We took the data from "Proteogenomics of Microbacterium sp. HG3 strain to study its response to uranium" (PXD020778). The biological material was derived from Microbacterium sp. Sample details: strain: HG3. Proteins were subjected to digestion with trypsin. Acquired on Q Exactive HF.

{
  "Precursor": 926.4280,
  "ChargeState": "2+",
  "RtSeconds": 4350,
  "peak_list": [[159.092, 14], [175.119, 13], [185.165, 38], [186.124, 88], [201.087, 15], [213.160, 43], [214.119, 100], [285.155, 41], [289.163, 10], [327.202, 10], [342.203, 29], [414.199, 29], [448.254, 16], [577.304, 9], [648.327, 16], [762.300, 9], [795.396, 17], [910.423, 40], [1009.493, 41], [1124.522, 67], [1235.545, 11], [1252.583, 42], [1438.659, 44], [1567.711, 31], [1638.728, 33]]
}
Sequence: NVAEWQDVDFAETTAR (secure, 99%)
Modified residues: none; Formula: C80H118N22O29; Theoretical neutral mass: 1850.8435 Da; Mass error: -1.1 ppm; Bond coverage: 12 of 15; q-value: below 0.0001; Neutral mass: 1850.841 Da; Order taken from the database: N1-V2, T13-A15
Explained peaks: 159.092 (imm(W)) | 175.119 (y(1)) | 186.124 (a(2)) | 201.087 (internal-AE) | 214.119 (b(2)) | 285.155 (b(3)) | 414.199 (b(4)) | 448.254 (y(4)) | 577.304 (y(5)) | 648.327 (y(6)) | 795.396 (y(7)) | 910.423 (y(8)) | 1009.493 (y(9)) | 1124.522 (y(10)) | 1235.545 (y(11)-NH3) | 1252.583 (y(11)) | 1438.659 (y(12)) | 1567.711 (y(13)) | 1638.728 (y(14))